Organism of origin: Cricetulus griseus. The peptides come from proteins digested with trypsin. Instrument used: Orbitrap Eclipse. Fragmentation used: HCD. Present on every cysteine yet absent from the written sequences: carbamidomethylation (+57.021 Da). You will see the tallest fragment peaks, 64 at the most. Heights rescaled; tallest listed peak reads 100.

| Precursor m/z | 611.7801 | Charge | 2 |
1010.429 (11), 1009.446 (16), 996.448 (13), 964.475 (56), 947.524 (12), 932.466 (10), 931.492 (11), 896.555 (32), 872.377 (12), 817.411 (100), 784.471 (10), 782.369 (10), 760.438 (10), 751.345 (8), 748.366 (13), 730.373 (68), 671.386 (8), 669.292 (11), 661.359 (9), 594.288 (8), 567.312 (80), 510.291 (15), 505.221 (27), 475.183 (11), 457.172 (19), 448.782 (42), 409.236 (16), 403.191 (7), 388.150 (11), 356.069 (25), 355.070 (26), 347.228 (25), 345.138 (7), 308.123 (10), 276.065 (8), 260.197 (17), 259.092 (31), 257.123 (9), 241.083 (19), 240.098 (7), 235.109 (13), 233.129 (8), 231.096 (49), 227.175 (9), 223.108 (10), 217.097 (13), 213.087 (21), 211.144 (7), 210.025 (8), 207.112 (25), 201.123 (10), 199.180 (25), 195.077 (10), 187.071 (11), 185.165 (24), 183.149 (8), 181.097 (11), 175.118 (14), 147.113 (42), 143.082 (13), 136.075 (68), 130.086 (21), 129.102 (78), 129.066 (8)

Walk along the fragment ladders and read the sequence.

For precursor m/z 611.7801 and charge 2+: neutral mass 1221.546 Da.

y ladder, read from the C-terminal end, beginning with water plus a proton (19.018):
y1 147.113: +128.095 = K
y2 260.197: +113.084 = L/I
y3 347.228: +87.031 = S
y4 510.291: +163.063 = Y
y5 567.312: +57.021 = G
y6 730.373: +163.061 = Y
y7 817.411: +87.038 = S
y8 964.475: +147.064 = F
Mass difference, last y ion to MH+: 258.08 = a gap consistent with E + E

These singly charged ions give only part of the sequence: [gap 258.08]FSYGYSLK. I and L are not distinguished.

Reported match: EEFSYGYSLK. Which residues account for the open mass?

The gap of 258.08 is EE, calculated 258.085.
The peptide's calculated mass is 1221.555 Da.

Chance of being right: 99%
Assigned peaks: {"129.102": "y1-H2O", "130.086": "y1-NH3", "136.075": "immonium Y", "147.113": "y1", "201.123": "int(SL)", "207.112": "int(FS-CO)", "217.097": "int(FS-H2O)", "231.096": "a2", "235.109": "int(FS)", "241.083": "b2-H2O", "259.092": "b2", "260.197": "y2", "308.123": "int(SYG)", "347.228": "y3", "388.150": "b3-H2O", "475.183": "b4-H2O", "510.291": "y4", "567.312": "y5", "730.373": "y6", "817.411": "y7", "964.475": "y8"}